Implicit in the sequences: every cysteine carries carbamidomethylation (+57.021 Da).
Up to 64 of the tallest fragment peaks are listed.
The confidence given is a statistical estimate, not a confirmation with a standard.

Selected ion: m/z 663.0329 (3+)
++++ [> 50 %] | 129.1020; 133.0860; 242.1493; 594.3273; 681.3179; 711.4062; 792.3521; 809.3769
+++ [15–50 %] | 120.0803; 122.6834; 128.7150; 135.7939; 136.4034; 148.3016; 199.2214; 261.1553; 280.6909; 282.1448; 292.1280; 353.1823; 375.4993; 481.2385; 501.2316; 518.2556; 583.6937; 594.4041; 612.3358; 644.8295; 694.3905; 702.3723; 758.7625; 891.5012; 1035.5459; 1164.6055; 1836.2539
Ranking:
1. EGLAQLVIQLIQYQENK, 90%
Elemental formula: C89H147N23O28
Error: -0.9 ppm
Explained intensity: 61%
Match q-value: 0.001
Measured neutral mass: 1986.077 Da
Residues whose order the peaks leave open: E1-L6, I8-Q9, Q14-E15, N16-K17
Interpreted peaks: y2+ +NK (261.1553), y4+ +QE (518.2556), y5+ +Y (681.3179), y6+ +Q (809.3769), y8+ +LI (1035.5459), b6+ (612.3358), b7+ +V (711.4062), y1-H2O+ (129.1020), y4-NH3+ (501.2316), y6-NH3+ (792.3521), b3-H2O+ (282.1448), b4-H2O+ (353.1823), b5-H2O+ (481.2385), b6-H2O+ (594.3273), int(QL) (242.1493), int(QY) (292.1280)

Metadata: The sample was digested using trypsin. MS instrument: Orbitrap Fusion.